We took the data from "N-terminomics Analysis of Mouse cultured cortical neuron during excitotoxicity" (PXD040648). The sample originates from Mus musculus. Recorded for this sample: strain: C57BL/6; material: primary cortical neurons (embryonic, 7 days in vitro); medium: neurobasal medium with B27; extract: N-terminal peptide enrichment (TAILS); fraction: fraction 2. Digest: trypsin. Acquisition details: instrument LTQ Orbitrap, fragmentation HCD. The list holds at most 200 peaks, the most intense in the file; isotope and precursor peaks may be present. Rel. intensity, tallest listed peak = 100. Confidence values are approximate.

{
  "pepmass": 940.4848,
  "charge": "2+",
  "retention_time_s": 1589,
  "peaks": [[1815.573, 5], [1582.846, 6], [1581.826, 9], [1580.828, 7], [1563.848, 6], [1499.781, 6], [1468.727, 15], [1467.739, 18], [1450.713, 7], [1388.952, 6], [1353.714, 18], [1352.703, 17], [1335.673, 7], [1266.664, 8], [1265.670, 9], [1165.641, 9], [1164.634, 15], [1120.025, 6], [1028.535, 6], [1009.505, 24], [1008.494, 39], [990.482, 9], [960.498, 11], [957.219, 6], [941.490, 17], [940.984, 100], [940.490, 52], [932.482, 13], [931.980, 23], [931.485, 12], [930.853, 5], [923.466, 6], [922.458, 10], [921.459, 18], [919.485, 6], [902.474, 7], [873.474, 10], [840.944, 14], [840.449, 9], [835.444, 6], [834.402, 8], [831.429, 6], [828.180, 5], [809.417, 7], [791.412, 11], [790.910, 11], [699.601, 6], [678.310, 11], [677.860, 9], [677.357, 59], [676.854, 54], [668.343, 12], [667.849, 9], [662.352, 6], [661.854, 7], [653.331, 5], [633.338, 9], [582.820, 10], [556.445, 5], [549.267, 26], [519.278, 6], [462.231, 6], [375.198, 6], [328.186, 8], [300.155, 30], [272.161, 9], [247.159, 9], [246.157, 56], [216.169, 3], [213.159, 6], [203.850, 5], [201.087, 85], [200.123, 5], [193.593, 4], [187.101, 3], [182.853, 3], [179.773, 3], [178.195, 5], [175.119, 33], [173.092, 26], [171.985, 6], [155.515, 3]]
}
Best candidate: AEVLDSTK[Dimethyl]SSK[Dimethyl]ESSEAR [probable]
PTMs: dimethylation on K8 and dimethylation on K11; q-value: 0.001; Protein's organism: Mus musculus
What each peak is:
940.984: p++ M+1
201.087: b2
677.357: y12++ M+1
246.157: y2
676.854: y12++
940.490: p++
1008.494: y9
175.119: y1
300.155: b3
549.267: y5
173.092: a2
1009.505: y9 M+1
931.980: p-NH3++
921.459: y8
1353.714: y12 M+1
1467.739: y13
1352.703: y12
941.490: p++ M+2
1164.634: y10
840.944: y15++ M+1
932.482: p-NH3++ M+1
931.485: p-H2O++
668.343: y12-NH3++
678.310: y6
791.412: y14++ M+1
790.910: y14++
582.820: y10++
922.458: y8 M+1
1165.641: y10 M+1
677.860: y12++ M+2
840.449: y15++
272.161: a3
1581.826: y14 M+1
247.159: y2 M+1
633.338: y11++
990.482: y9-H2O
1265.670: y11
667.849: y12-H2O++
1266.664: y11 M+1
328.186: internal-VLD
1580.828: y14
1335.673: y12-NH3
1450.713: y13-NH3
1028.535: b10-H2O
462.231: y4
375.198: y3
213.159: internal-VL
831.429: y15-H2O++
923.466: y8 M+2